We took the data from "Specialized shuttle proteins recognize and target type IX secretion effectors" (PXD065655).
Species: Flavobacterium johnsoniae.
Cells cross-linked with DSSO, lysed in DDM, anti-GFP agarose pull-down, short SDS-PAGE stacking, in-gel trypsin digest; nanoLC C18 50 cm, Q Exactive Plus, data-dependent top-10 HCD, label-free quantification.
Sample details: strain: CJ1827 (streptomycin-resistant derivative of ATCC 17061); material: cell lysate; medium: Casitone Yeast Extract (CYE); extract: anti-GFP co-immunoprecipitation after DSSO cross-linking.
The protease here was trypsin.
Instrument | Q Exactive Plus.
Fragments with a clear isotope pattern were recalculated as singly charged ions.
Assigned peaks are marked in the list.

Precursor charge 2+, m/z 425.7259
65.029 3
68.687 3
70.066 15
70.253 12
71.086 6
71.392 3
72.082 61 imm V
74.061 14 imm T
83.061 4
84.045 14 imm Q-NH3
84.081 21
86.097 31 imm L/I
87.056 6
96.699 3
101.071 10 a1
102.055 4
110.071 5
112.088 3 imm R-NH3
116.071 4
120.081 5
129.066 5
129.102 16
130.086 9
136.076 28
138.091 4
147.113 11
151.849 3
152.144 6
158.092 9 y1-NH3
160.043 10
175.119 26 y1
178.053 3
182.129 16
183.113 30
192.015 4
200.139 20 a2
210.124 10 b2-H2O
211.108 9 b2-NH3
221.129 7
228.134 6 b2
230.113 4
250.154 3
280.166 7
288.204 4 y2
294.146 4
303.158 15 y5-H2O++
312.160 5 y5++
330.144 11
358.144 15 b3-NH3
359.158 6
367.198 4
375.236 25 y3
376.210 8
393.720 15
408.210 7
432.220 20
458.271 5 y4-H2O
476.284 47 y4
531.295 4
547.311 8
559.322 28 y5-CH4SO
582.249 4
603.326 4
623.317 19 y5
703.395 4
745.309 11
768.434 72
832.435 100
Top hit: QVM(ox)TSLR
Estimated confidence: confident
Mods: oxidation on M3; Formula: C34H63N11O12S; Theoretical neutral mass: 849.4378 Da; Mass error: -0.7 ppm; Matched intensity: 41%